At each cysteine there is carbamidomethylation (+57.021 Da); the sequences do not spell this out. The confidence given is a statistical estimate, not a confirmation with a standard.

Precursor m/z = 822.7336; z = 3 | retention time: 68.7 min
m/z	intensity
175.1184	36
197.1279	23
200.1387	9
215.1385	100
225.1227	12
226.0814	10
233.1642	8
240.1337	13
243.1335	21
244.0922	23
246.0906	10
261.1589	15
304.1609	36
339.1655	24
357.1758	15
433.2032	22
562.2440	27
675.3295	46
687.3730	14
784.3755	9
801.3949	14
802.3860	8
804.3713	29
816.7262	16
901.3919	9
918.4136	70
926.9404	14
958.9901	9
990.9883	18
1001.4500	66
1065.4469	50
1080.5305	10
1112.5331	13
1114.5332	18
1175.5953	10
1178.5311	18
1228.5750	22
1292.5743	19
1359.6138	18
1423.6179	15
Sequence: EINEKSTKIMNIM(ox)NELEEER, probability 99%
Modifications: oxidation on M13
Theoretical neutral mass: 2465.1778 Da
Precursor error: +0.5 ppm
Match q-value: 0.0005
Protein: Non-muscle myosin II heavy chain (Q8SWQ7)
Protein positions: 1478-1497
Stretches of unproven order: E1-I2, S6-T7, K8-I9
Peak identities:
- 175.12: y1
- 215.14: a2
- 225.12: b2-H2O
- 226.08: int(NE-H2O)
- 243.13: b2
- 244.09: int(NE)
- 246.09: int(MN)
- 304.16: y2
- 339.17: b3-H2O
- 357.18: b3
- 433.20: y3
- 562.24: y4
- 675.33: y5
- 784.38: b7-H2O
- 801.39: prec-CH4SO 3+
- 802.39: b7
- 804.37: y6
- 816.73: prec-H2O 3+
- 901.39: y7-NH3
- 918.41: y7
- 926.94: y15 2+
- 958.99: y16-CH4SO 2+
- 990.99: y16 2+
- 1001.45: y8-CH4SO
- 1065.45: y8
- 1080.53: y18-CH4SO 2+
- 1112.53: y18 2+
- 1114.53: y9-CH4SO
- 1178.53: y9
- 1228.58: y10-CH4SO
- 1292.57: y10
- 1359.61: y11-CH4SO
- 1423.62: y11

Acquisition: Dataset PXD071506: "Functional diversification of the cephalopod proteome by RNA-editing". The study's record names Homo sapiens and Doryteuthis pealeii. Protein digestion was performed with trypsin. Run on Orbitrap Exploris 480, fragmented with HCD.